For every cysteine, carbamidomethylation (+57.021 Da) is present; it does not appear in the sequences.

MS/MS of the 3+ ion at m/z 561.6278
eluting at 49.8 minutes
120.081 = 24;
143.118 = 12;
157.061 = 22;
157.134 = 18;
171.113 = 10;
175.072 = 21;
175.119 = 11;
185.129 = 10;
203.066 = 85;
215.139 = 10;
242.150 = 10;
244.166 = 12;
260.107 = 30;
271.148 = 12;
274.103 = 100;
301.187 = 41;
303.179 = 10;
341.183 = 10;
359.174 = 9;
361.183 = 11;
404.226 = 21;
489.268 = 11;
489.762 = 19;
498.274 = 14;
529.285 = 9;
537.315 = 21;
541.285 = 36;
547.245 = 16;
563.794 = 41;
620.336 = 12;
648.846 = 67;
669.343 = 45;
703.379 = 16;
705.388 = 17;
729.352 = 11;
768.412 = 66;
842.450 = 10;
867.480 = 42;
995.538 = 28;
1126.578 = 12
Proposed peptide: SDALGLMQVVQHTAGR (0.99)
PTMs: none | Formula: C70H119N23O23S | Theoretical neutral mass: 1681.8570 Da | Mass error: +2.7 ppm | Matched intensity: 78% | Bond coverage: 13 of 15 | Organism: Photorhabdus laumondii | Observed mass: 1681.862 Da | Stretches of unproven order: S1-D2, A14-G15
Fragment assignments:
| m/z | ion |
|---|---|
| 175.119 | y1 +R |
| 303.179 | y3 +AG |
| 404.226 | y4 +T |
| 541.285 | y5 +H |
| 271.148 | y5^2 |
| 669.343 | y6 +Q |
| 768.412 | y7 +V |
| 867.480 | y8 +V |
| 995.538 | y9 +Q |
| 498.274 | y9^2 |
| 1126.578 | y10 +M |
| 563.794 | y10^2 |
| 620.336 | y11^2 +L |
| 648.846 | y12^2 +G |
| 705.388 | y13^2 +L |
| 203.066 | b2 +SD |
| 274.103 | b3 +A |
| 489.268 | y9-H2O^2 |
| 489.762 | y9-NH3^2 |
| 175.072 | a2 |
| 143.118 | int(LG-CO) |
| 157.134 | int(AL-CO) |
| 171.113 | int(LG) |
| 185.129 | int(AL) |
| 242.150 | int(ALG) |
| 260.107 | int(MQ) |
| 359.174 | int(MQV) |

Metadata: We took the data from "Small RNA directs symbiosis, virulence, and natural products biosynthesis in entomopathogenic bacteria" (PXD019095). The material is from Photorhabdus laumondii. The protein sample was treated with trypsin for digestion. The measurements were made on Q Exactive.